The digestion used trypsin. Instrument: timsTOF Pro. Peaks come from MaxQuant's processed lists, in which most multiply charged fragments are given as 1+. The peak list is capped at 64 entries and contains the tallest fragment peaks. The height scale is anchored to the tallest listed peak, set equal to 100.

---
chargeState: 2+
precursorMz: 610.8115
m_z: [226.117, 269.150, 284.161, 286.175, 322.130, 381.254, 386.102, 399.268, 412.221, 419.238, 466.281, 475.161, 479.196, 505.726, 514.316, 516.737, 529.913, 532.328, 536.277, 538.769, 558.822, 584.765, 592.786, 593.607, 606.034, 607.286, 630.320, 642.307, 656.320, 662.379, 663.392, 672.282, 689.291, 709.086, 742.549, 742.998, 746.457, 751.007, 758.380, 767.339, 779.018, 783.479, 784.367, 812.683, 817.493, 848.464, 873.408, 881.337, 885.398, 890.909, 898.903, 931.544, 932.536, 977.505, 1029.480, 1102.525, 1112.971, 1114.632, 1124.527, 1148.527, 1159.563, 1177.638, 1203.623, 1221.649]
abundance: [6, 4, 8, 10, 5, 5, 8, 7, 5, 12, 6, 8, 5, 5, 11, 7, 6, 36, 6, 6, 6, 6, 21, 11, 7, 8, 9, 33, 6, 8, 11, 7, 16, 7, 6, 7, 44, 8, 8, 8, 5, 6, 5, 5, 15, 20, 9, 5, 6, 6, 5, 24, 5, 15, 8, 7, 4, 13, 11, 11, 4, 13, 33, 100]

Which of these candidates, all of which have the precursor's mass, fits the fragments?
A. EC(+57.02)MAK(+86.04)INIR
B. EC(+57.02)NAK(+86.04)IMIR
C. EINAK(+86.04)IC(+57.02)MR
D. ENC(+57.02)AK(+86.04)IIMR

B, sequence EC(+57.02)NAK(+86.04)IMIR.

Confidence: fairly confident
Interpreted peaks: 419.24 is y3 | 532.33 is y4 | 746.46 is y5 | 817.49 is y6 | 931.54 is y7 | 466.28 is y7^2 | 475.16 is b4 | 689.29 is b5 | 514.32 is y4-H2O | 784.37 is b6-H2O | 1029.48 is b8-NH3